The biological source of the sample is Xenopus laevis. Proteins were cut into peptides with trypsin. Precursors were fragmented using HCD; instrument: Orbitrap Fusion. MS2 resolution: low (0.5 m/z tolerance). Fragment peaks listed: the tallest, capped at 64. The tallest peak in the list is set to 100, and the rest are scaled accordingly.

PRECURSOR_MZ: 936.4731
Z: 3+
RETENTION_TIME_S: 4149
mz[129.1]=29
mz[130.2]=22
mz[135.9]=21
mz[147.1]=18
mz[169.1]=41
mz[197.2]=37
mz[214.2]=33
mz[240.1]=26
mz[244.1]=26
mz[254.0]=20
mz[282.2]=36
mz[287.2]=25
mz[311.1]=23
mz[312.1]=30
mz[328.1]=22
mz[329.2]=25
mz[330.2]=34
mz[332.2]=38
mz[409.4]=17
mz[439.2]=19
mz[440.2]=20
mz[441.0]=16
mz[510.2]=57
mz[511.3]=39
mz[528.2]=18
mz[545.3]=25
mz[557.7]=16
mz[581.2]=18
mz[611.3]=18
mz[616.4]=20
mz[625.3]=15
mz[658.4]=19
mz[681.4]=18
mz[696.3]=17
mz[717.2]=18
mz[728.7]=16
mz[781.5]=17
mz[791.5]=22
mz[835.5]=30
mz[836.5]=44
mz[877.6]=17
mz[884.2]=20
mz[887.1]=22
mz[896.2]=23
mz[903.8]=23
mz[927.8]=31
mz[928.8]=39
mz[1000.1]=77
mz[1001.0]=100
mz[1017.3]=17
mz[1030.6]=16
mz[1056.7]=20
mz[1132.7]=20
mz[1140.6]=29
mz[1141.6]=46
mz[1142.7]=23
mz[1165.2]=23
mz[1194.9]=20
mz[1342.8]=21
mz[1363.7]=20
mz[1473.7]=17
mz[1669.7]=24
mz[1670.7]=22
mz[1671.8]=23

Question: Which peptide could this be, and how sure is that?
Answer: {"QLSQAPALPMTPVMNSSQMHLNVANK": "very high"}

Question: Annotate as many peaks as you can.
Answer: y1-H2O at 129.1, y1 at 147.1, a2 at 214.2, y2-NH3 at 244.1, b3-H2O at 311.1, b3-NH3 at 312.1, b3 at 329.2, y6^2+ at 330.2, y3 at 332.2, b4-H2O at 439.2, b4-NH3 at 440.2, b5-H2O at 510.2, b5 at 528.2, y5 at 545.3, b6 at 625.3, y6 at 658.4, b7 at 696.3, b15-H2O^2+ or a8 at 781.5, b8-H2O at 791.5, y15^2+ at 835.5, b17^2+ at 877.6, y18^2+ at 1000.1, y19^2+ at 1056.7, y21^2+ at 1140.6, y10 at 1141.6, y10 isotope at 1142.7, y12 at 1342.8, y13 at 1473.7, y15 at 1669.7, y15 isotope at 1670.7

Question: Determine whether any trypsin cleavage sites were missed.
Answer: Zero.

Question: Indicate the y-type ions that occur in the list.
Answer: y1, y3, y5, y6, y10, y12, y13, y15, y18, y19 and y21.